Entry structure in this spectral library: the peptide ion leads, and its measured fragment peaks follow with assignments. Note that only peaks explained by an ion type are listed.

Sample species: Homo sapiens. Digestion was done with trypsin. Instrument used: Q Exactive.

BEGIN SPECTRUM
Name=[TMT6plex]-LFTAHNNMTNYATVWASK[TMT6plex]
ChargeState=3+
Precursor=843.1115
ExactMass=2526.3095
#1 110.072=94 = Imm-H
#2 136.076=10 = Imm-Y
#3 159.092=19 = Imm-W
#4 216.098=7 = int TN
#5 229.093=11 = int NN
#6 230.170=68 = tag ion
#7 250.119=5 = int NY-CO
#8 252.109=9 = int HN
#9 278.114=4 = int NY
#10 315.259=12 = a1
#11 343.254=23 = b1
#12 376.276=41 = y1
#13 463.308=83 = y2
#14 490.323=17 = b2
#15 505.273=5 = b7-H2O 2+
#16 534.345=78 = y3
#17 573.358=4 = b3-H2O
#18 591.371=34 = b3
#19 634.414=9 = a4
#20 644.397=10 = b4-H2O
#21 662.407=81 = b4
#22 678.342=13 = b10-H2O 2+
#23 720.424=90 = y4
#24 771.472=19 = a5
#25 799.467=59 = b5
#26 819.493=19 = y5
#27 885.514=5 = a6
#28 913.510=76 = b6
#29 920.540=24 = y6
#30 991.574=16 = y7
#31 999.557=24 = a7
#32 1010.529=20 = b7-NH3
#33 1027.552=100 = b7
#34 1130.598=8 = a8
#35 1141.565=5 = b8-NH3
#36 1158.592=30 = b8
#37 1241.630=25 = b9-H2O
#38 1259.645=7 = b9
#39 1356.668=27 = b10-NH3
#40 1373.684=24 = b10
#41 1508.748=7 = a11
#42 1519.733=8 = b11-NH3
#43 1536.751=12 = b11
END SPECTRUM
Estimated probability: 0.99

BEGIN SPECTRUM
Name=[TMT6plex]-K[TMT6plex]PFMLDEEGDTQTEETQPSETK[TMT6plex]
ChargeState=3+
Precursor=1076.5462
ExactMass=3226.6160
#1 101.071=5 = Imm-Q
#2 102.055=4 = Imm-E
#3 185.091=8 = int PS
#4 212.103=9 = int TQ-H2O
#5 217.082=7 = int DT
#6 217.133=4 = int PF-CO
#7 230.113=11 = int TQ
#8 230.158=6 = y2-H2O 2+
#9 230.170=83 = tag ion
#10 245.128=9 = int PF
#11 296.123=8 = int PSE-H2O
#12 302.098=5 = int EGD
#13 314.132=5 = int PSE
#14 376.276=28 = y1
#15 416.279=14 = b3 2+
#16 450.752=4 = y6-H2O 2+
#17 477.324=34 = y2
#18 559.432=26 = a1
#19 587.427=71 = b1
#20 588.354=6 = y3-H2O
#21 604.280=6 = int PFMLD
#22 606.365=12 = y3
#23 693.397=23 = y4
#24 772.438=6 = y5-H2O
#25 790.450=100 = y5
#26 801.915=7 = b10-H2O 2+
#27 803.553=8 = a3
#28 831.550=10 = b3
#29 900.498=7 = y6-H2O
#30 934.596=6 = a4
#31 962.588=28 = b4
#32 1019.557=7 = y7
#33 1032.015=5 = b14-NH3 2+
#34 1190.702=74 = b6
#35 1319.742=21 = b7
#36 1448.787=12 = b8
#37 1505.813=7 = b9
#38 1620.836=42 = b10
#39 1721.885=8 = b11
END SPECTRUM
Estimated probability: 0.99

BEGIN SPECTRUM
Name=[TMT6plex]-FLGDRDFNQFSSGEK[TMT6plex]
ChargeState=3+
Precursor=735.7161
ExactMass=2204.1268
#1 101.071=5 = Imm-Q
#2 120.081=40 = Imm-F
#3 230.170=100 = tag ion
#4 235.108=5 = int FS
#5 243.109=4 = int NQ
#6 262.118=3 = int FN
#7 349.244=13 = a1
#8 376.276=31 = y1
#9 377.239=28 = b1
#10 462.329=3 = a2
#11 490.323=15 = b2
#12 505.318=9 = y2
#13 547.345=8 = b3
#14 562.340=22 = y3
#15 649.372=27 = y4
#16 661.838=11 = b9 2+
#17 662.371=26 = b4
#18 718.393=4 = y5-H2O
#19 729.713=3 = parent-H2O 3+
#20 801.445=8 = b5-NH3
#21 818.473=4 = b5
#22 883.472=20 = y6
#23 916.472=48 = b6-NH3
#24 933.500=17 = b6
#25 994.503=6 = y7-NH3
#26 1011.531=6 = y7
#27 1063.542=10 = b7-NH3
#28 1125.573=5 = y8
#29 1166.614=5 = a8
#30 1177.585=12 = b8-NH3
#31 1194.611=12 = b8
#32 1272.642=4 = y9
#33 1305.642=5 = b9-NH3
#34 1441.743=12 = a10
#35 1469.744=5 = b10
#36 1526.750=4 = y11-NH3
#37 1543.770=15 = y11
#38 1556.774=5 = b11
#39 1715.818=5 = y13
#40 1828.901=9 = y14
END SPECTRUM
Estimated probability: 0.99

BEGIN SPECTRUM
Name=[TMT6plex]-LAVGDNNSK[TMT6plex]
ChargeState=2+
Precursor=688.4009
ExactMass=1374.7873
#1 143.118=1 = int AV-CO
#2 171.113=1 = int AV
#3 230.170=100 = tag ion
#4 315.260=25 = a1
#5 343.254=39 = b1
#6 376.276=12 = y1
#7 386.297=10 = a2
#8 414.292=41 = b2
#9 445.297=1 = y2-H2O
#10 463.308=12 = y2
#11 485.365=6 = a3
#12 513.360=14 = b3
#13 560.324=2 = y3-NH3
#14 570.381=4 = b4
#15 577.351=7 = y3
#16 674.368=4 = y4-NH3
#17 679.888=2 = parent-NH3 2+
#18 685.409=21 = b5
#19 691.394=19 = y4
#20 771.456=1 = a6
#21 789.393=1 = y5-NH3
#22 799.451=5 = b6
#23 806.421=4 = y5
#24 846.416=3 = y6-NH3
#25 863.443=18 = y6
#26 885.501=2 = a7
#27 913.495=5 = b7
#28 945.486=2 = y7-NH3
#29 962.511=9 = y7
#30 972.526=1 = a8
#31 1000.527=2 = b8
#32 1016.522=2 = y8-NH3
#33 1033.548=12 = y8
END SPECTRUM
Estimated probability: 0.99

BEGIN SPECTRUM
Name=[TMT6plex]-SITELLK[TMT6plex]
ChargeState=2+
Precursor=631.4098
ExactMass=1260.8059
#1 230.170=100 = tag ion
#2 289.207=11 = a1
#3 317.202=32 = b1
#4 344.181=5 = int ITE
#5 376.276=46 = y1
#6 402.291=13 = a2
#7 430.287=17 = b2
#8 489.360=28 = y2
#9 503.339=4 = a3
#10 531.334=11 = b3
#11 602.444=16 = y3
#12 642.366=6 = b4-H2O
#13 660.377=58 = b4
#14 713.476=3 = y4-H2O
#15 731.487=10 = y4
#16 745.466=8 = a5
#17 773.461=33 = b5
#18 832.535=16 = y5
#19 886.545=12 = b6
#20 945.618=8 = y6
END SPECTRUM
Estimated probability: 0.85
Alternatives: [TMT6plex]-SLTEILK[TMT6plex], 0.15

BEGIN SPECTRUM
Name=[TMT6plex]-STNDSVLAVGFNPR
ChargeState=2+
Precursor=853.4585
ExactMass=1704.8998
#1 112.087=4 = Imm-R-NH3
#2 120.081=7 = Imm-F
#3 158.092=6 = y1-NH3
#4 175.119=8 = y1
#5 230.170=100 = tag ion
#6 255.145=25 = y2-NH3
#7 272.171=12 = y2
#8 289.208=8 = a1
#9 369.187=8 = y3-NH3
#10 590.305=11 = y5
#11 647.319=27 = b4
#12 716.337=8 = b5-H2O
#13 734.353=25 = b5
#14 805.428=10 = a6
#15 833.423=21 = b6
#16 873.500=10 = y8
#17 946.508=15 = b7
#18 1017.544=12 = b8
#19 1059.593=26 = y10
#20 1174.629=9 = y11
END SPECTRUM
Estimated probability: 0.99